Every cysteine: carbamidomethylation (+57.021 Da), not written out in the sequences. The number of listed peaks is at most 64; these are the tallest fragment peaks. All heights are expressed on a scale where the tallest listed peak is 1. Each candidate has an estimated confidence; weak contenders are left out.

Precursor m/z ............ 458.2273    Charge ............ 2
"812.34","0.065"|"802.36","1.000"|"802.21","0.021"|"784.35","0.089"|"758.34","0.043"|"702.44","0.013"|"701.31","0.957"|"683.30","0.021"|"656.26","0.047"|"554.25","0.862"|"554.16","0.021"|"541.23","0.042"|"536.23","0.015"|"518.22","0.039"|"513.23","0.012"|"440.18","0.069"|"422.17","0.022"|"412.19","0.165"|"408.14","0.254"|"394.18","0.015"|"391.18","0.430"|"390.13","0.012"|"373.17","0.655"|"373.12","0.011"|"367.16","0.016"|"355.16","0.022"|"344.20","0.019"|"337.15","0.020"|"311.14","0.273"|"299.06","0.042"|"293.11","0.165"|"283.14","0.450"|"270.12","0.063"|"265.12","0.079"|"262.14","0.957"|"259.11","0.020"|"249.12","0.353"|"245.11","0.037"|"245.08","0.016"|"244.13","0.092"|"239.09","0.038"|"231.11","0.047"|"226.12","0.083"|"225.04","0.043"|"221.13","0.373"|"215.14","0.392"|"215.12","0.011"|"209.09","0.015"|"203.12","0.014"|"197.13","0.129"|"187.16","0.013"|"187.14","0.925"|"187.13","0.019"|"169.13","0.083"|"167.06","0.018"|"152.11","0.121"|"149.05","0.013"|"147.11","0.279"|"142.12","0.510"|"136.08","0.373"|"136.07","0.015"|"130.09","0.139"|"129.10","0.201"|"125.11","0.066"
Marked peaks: 147.11 [y1+ +K], 262.14 [y2+ +D], 391.18 [y3+ +E], 554.25 [y4+ +Y], 701.31 [y5+ +F], 802.36 [y6+ +T], 215.14 [b2+ +IT], 129.10 [y1-H2O+], 130.09 [y1-NH3+], 244.13 [y2-H2O+], 245.11 [y2-NH3+], 373.17 [y3-H2O+], 536.23 [y4-H2O+], 683.30 [y5-H2O+], 784.35 [y6-H2O+], 197.13 [b2-H2O+], 344.20 [b3-H2O+], 187.14 [a2+], 221.13 [int. TF-CO], 231.11 [int. TF-H2O], 245.08 [int. ED], 249.12 [int. TF], 265.12 [int. YE-CO], 283.14 [int. FY-CO], 293.11 [int. YE], 311.14 [int. FY], 390.13 [int. YED-H2O], 394.18 [int. TFY-H2O], 408.14 [int. YED], 412.19 [int. TFY], 422.17 [int. FYE-H2O], 440.18 [int. FYE], 541.23 [int. TFYE], 136.08 [immonium Y]
Possible sequences:
1. ITFYEDK: very high
Chemical formula: C43H62N8O14
Theoretical neutral mass: 914.4385 Da
Error: +1.6 ppm
Backbone bonds with an ion: 6 of 6
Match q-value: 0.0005
Protein match: Gamma-crystallin S (CRYGS, P22914)
Residues: 8-14
Measured neutral mass: 914.440 Da

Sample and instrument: The sample is from Homo sapiens. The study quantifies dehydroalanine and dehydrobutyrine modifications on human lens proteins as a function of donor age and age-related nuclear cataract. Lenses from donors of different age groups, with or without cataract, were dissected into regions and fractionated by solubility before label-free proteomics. Lens regions homogenized and split into water-soluble, urea-soluble and urea-insoluble fractions; reduced, alkylated, trypsin-digested, STAGE-tip cleaned; nanoLC C18 90-min gradient, Q Exactive Plus, data-dependent HCD MS/MS. Conditions of this sample: material: lens fiber cells; extract: urea-insoluble fraction; lens region: outer nucleus. Digestion protease: trypsin. Fragmentation was carried out by HCD.